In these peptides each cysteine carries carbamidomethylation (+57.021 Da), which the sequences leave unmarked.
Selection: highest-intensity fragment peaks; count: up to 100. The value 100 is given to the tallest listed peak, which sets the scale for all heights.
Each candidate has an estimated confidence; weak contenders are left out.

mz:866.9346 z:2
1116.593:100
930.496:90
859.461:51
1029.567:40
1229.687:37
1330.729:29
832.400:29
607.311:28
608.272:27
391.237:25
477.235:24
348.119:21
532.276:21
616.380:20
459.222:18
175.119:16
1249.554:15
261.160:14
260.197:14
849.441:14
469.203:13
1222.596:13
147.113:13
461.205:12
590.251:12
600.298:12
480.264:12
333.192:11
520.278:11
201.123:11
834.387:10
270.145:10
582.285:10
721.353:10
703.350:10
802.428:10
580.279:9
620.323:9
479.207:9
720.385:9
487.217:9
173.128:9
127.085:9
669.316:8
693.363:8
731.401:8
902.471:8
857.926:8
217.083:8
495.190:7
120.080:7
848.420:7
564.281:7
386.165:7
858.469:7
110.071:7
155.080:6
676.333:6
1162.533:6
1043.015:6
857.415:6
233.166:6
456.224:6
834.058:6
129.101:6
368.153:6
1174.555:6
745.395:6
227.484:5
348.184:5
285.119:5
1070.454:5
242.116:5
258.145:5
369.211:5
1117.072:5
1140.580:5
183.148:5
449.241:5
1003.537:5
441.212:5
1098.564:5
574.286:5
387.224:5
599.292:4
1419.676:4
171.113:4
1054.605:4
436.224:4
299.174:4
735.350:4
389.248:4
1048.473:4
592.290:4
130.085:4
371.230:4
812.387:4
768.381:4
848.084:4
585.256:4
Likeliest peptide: SLLGLSNSEPN(deam)GSVETK
Assignment confidence: probable
Other possibilities: none in contention
Chemical formula: C72H121N19O30
Precursor error: +1.1 ppm
Intensity explained: 11%
Organism: Bos taurus
Observed mass: 1731.855 Da
Assignments: 129.101 = y1-H2O; 130.085 = y1-NH3; 147.113 = y1; 173.128 = a2; 201.123 = b2; 371.230 = b4; 620.323 = y6; 735.350 = y7; 832.400 = y8; 857.926 = precursor-H2O²⁺; 1048.473 = y10; 1162.533 = y11; 1249.554 = y12; 1419.676 = y14

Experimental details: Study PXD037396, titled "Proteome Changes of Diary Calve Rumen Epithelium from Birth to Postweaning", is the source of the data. Organism of origin: Bos taurus. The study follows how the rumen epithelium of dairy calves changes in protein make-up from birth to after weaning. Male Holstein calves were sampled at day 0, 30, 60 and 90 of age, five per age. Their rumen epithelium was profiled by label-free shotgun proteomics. Sample details: strain: Holstein; material: rumen epithelium. Protease used: trypsin. The spectra come from Q Exactive HF, and fragmentation was by HCD.